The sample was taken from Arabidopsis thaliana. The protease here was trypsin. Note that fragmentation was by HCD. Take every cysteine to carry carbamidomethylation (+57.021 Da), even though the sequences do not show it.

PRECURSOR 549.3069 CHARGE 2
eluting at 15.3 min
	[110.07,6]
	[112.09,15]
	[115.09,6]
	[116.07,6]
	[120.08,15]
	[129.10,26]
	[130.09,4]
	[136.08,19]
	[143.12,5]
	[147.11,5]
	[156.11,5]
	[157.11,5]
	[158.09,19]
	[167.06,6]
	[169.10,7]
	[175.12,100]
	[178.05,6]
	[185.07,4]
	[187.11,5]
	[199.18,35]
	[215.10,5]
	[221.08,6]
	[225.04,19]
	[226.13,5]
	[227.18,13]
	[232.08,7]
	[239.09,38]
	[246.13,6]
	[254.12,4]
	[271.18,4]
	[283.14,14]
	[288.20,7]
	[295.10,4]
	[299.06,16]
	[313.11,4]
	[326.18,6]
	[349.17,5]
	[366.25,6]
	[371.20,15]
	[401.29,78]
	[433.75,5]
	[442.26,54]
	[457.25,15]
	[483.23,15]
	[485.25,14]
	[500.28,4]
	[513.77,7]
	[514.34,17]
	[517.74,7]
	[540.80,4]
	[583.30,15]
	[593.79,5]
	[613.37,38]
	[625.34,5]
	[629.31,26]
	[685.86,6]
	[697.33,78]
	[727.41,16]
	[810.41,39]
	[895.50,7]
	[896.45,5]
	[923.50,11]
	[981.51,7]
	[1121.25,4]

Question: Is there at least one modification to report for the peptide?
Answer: Yes, the peptide bears deamidation on N2.

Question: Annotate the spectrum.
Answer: {"immonium R-NH3": 112.09, "y1-H2O": 157.11, "y1-NH3": 158.09, "y1": 175.12, "a2": 187.11, "int(LI-CO)": 199.18, "b2": 215.10, "int(LI)": 227.18, "y2-NH3": 271.18, "y2": 288.20, "b6++": 349.17, "b3": 371.20, "y3": 401.29, "y7-NH3++": 433.75, "y7++": 442.26, "int(N[Deamidated]RNP)": 483.23, "b4": 485.25, "y5": 613.37, "b6": 697.33, "y6": 727.41, "b7": 810.41, "a8": 895.50, "b8": 923.50, "y8-NH3": 981.51}

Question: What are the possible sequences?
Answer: VN[Deamidated]RNPDLIR
Probability: 0.99